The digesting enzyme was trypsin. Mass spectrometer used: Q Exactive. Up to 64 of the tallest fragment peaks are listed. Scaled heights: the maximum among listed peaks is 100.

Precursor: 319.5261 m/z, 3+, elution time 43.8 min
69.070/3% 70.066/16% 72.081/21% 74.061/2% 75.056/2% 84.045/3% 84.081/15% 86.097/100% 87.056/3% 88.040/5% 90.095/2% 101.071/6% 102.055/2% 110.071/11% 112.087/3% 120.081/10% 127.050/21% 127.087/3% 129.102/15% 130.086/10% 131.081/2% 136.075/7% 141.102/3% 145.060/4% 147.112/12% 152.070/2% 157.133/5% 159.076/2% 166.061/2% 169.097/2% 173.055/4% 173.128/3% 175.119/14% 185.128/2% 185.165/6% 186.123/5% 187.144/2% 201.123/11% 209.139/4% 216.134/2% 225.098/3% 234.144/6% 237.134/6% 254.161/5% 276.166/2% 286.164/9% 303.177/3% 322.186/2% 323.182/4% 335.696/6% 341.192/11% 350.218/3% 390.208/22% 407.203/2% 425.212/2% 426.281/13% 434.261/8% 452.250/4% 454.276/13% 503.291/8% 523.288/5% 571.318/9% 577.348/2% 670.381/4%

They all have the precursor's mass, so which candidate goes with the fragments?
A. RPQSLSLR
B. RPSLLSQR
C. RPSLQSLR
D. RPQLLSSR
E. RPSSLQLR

Which one? B, RPSLLSQR. Matching b and y ions: 2 for A, 7 for B, 5 for C, 2 for D and 3 for E.

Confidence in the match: very high
What each peak is: {"86.097": "L/I immonium", "390.208": "y3", "70.066": "P immonium", "175.119": "y1", "454.276": "b4", "426.281": "a4", "201.123": "int(SL)", "341.192": "b3", "503.291": "y4", "237.134": "b2-NH3", "101.071": "Q immonium", "254.161": "b2", "323.182": "b3-H2O", "112.087": "R-NH3 immonium", "84.045": "Q-NH3 immonium", "173.128": "int(SL-CO)", "303.177": "y2"}